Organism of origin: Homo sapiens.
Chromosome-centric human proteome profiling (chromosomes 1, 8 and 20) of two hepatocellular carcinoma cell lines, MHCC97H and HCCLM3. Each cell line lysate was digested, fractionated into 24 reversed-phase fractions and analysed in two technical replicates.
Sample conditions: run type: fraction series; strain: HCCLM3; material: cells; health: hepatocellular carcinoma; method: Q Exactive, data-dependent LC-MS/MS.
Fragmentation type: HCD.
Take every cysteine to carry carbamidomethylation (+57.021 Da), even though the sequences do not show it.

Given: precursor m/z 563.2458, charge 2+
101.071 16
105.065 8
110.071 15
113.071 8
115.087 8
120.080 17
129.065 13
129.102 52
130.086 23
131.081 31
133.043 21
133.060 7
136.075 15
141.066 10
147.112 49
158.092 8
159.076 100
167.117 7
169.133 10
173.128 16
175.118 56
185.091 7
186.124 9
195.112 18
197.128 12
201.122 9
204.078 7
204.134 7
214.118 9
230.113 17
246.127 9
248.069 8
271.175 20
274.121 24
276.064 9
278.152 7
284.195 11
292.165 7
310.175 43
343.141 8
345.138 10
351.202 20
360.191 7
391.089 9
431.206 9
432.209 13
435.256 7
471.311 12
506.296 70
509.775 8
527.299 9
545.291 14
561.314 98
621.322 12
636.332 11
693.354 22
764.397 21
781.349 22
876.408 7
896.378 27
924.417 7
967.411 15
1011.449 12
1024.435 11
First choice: TGADCDPVYK (prob. 99%)
Mods: only the fixed ones | Formula: C47H72N12O18S | Precursor mass error: -3.4 ppm | Bonds covered: 8 of 9 | Protein match: Proteasomal ATPase-associated factor 1 (PAAF1, Q9BRP4) | Species: Homo sapiens | Precursor neutral mass: 1124.477 Da | Residues whose order the peaks leave open: P7-V8
Assignments:
101.071 16 ?
105.065 8 ?
110.071 15 ?
113.071 8 ?
115.087 8 ?
120.080 17 ?
129.065 13 ?
129.102 52 y1-H2O
130.086 23 y1-NH3
131.081 31 a2
133.043 21 immonium C(cam)
133.060 7 ?
136.075 15 immonium Y
141.066 10 b2-H2O
147.112 49 y1
158.092 8 ?
159.076 100 b2
167.117 7 ?
169.133 10 ?
173.128 16 ?
175.118 56 ?
185.091 7 ?
186.124 9 ?
195.112 18 ?
197.128 12 ?
201.122 9 ?
204.078 7 ?
204.134 7 ?
214.118 9 ?
230.113 17 b3
246.127 9 ?
248.069 8 ?
271.175 20 ?
274.121 24 ?
276.064 9 ?
278.152 7 ?
284.195 11 ?
292.165 7 y2-H2O
310.175 43 y2
343.141 8 ?
345.138 10 b4
351.202 20 ?
360.191 7 int. PVY
391.089 9 int. DCD
431.206 9 ?
432.209 13 ?
435.256 7 ?
471.311 12 ?
506.296 70 y4
509.775 8 ?
527.299 9 ?
545.291 14 ?
561.314 98 ?
621.322 12 y5
636.332 11 ?
693.354 22 ?
764.397 21 ?
781.349 22 y6
876.408 7 ?
896.378 27 y7
924.417 7 ?
967.411 15 y8
1011.449 12 ?
1024.435 11 y9